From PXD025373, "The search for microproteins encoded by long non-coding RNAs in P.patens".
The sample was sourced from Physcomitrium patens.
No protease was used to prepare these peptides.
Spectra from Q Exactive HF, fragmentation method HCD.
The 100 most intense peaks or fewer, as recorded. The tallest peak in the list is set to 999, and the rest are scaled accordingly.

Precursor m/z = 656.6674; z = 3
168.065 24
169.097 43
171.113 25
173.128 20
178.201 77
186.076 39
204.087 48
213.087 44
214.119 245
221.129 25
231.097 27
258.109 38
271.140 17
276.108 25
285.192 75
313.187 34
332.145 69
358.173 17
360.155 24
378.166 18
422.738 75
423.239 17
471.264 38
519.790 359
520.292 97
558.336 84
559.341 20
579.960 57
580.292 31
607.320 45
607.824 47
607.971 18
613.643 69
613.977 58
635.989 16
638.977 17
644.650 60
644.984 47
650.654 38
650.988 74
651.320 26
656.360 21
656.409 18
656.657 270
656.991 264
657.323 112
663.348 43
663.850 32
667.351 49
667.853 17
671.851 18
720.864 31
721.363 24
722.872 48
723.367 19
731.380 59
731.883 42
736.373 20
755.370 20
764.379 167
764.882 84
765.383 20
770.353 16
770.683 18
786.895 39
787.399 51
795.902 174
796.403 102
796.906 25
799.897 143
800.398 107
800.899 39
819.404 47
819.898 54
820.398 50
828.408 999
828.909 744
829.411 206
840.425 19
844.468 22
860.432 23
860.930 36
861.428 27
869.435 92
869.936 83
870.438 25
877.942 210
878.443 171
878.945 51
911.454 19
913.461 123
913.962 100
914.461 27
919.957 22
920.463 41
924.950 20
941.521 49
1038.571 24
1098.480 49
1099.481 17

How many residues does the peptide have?
It has 20 residues.

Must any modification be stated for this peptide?
The answer is no.

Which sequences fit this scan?
AAAVGASDRPVGENDARAIQ [confident]

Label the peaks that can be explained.
558.336 (y5); 787.399 (y7); 663.348 (y12++); 720.864 (y13++); 764.379 (y14++); 799.897 (y15++); 828.408 (y16++); 877.942 (y17++); 913.461 (y18++); 214.119 (b3); 313.187 (b4); 819.404 (b17++); 755.370 (y14-H2O++); 819.898 (y16-NH3++); 869.435 (y17-NH3++); 285.192 (a4); 650.988 (precursor-NH3+++); 171.113 (int(AV)); 559.341 (y5 isotope); 651.320 (precursor-NH3+++ isotope); 663.850 (y12++ isotope); 721.363 (y13++ isotope); 764.882 (y14++ isotope); 765.383 (y14++ 2nd isotope); 800.398 (y15++ isotope); 800.899 (y15++ 2nd isotope); 820.398 (y16-NH3++ isotope); 828.909 (y16++ isotope); 829.411 (y16++ 2nd isotope); 869.936 (y17-NH3++ isotope); 870.438 (y17-NH3++ 2nd isotope); 878.443 (y17++ isotope); 878.945 (y17++ 2nd isotope); 913.962 (y18++ isotope); 914.461 (y18++ 2nd isotope)

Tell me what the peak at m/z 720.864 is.
The peak at m/z 720.864 belongs to y13++, i.e. the last 13 residues (DRPVGENDARAIQ), charge 2+.

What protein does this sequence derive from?
SMP domain-containing protein (LOC112277195, A0A2K1IEF2), residues 144 to 163.

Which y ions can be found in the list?
y5, y7, y12, y13, y14, y15, y16, y17 and y18.